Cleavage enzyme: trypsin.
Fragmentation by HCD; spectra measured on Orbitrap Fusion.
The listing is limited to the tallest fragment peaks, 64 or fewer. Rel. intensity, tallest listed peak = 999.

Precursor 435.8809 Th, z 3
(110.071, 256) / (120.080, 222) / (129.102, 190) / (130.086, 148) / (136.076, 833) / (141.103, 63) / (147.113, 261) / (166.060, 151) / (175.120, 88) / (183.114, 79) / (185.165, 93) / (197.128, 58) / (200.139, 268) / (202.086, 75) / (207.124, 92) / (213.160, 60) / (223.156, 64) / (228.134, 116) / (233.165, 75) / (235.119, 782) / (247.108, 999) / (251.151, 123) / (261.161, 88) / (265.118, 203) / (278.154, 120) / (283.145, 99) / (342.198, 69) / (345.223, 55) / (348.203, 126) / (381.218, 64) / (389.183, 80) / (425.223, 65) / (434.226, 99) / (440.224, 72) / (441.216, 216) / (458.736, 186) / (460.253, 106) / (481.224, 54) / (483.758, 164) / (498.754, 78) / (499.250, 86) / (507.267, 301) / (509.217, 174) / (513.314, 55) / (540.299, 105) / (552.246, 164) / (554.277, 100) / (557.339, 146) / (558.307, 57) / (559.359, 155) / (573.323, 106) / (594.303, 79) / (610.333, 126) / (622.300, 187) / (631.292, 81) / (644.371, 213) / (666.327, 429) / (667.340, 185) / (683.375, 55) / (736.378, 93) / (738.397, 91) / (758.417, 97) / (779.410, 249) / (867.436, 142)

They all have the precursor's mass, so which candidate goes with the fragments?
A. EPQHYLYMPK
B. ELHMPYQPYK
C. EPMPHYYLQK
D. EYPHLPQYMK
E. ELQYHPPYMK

EYPHLPQYMK, listed as D. Tally of matched b and y ions: 1 for A, 1 for B, 1 for C, 7 for D and 3 for E.

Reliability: very strong
Ions assigned: 136.076 imm Y; 666.327 y5; 507.267 y8++; 147.113 y1; 110.071 imm H; 779.410 y6; 441.216 y3; 265.118 a2; 129.102 y1-H2O; 622.300 b5-H2O; 458.736 y7++; 509.217 b4-H2O; 552.246 y4-NH3; 130.086 y1-NH3; 348.203 int PHL; 278.154 y2; 736.378 int PHLPQY; 389.183 int PQY; 498.754 y8-NH3++